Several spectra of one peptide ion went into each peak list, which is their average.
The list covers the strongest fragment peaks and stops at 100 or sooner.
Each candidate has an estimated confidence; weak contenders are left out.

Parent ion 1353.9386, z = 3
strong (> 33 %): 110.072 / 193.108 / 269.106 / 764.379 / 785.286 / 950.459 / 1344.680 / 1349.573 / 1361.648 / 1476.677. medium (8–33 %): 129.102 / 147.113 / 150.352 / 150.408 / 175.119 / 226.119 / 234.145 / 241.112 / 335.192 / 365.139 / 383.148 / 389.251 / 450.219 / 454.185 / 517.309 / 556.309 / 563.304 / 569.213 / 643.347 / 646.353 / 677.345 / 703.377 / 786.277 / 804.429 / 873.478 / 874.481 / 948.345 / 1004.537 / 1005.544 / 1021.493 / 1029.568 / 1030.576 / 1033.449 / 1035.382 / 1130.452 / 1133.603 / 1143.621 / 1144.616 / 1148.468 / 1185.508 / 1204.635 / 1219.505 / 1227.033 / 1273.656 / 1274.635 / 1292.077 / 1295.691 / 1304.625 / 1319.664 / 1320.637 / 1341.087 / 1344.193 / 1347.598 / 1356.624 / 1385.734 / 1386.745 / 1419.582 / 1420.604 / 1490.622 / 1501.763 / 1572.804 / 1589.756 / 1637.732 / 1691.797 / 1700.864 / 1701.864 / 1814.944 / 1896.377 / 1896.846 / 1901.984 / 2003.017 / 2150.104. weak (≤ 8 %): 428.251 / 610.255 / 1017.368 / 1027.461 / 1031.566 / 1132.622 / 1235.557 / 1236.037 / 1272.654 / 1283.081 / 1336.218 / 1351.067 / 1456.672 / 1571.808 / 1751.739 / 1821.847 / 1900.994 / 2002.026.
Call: HMNADTDYSIAEAAFN[+0.9840]KGETAMTIN[+0.9840]GPWAWSNIDTSK
Confidence in the match: high
Modified residues: deamidation on N16 and deamidation on N25
Elemental formula: C176H259N45O62S2
Calculated mass: 4058.7939 Da
Explained intensity: 53%
Bond coverage: 27 of 36
Protein match: Maltose/maltodextrin-binding periplasmic protein (malE, P0AEX9)
Location: 229-265
Order taken from the database: H1-M2, T6-D7, F15-A21, P27-W28
Peak labels: [(110.072, "immonium H"), (129.102, "y_1-H2O"), (147.113, "y_1"), (234.145, "y_2"), (241.112, "a_2"), (269.106, "b_2"), (335.192, "y_3"), (365.139, "b_3-H2O"), (383.148, "b_3"), (450.219, "y_4"), (454.185, "b_4"), (563.304, "y_5"), (569.213, "b_5"), (610.255, "b_11^2+"), (677.345, "y_6"), (764.379, "y_7"), (785.286, "b_7"), (786.277, "b_7 iso1"), (948.345, "b_8"), (950.459, "y_8"), (1017.368, "b_9-H2O"), (1021.493, "y_9"), (1035.382, "b_9"), (1130.452, "b_10-H2O"), (1148.468, "b_10"), (1185.508, "b_22^2+"), (1219.505, "b_11"), (1227.033, "b_23-H2O^2+"), (1236.037, "b_23^2+"), (1304.625, "y_11"), (1341.087, "b_25-H2O^2+"), (1356.624, "y_25^2+"), (1361.648, "y_12"), (1419.582, "b_13"), (1420.604, "b_13 iso1"), (1456.672, "y_27^2+"), (1476.677, "y_13"), (1490.622, "b_14"), (1589.756, "y_14"), (1821.847, "y_16")]

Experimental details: Sample organism: Escherichia coli. Tandem mass spectra were obtained by HCD.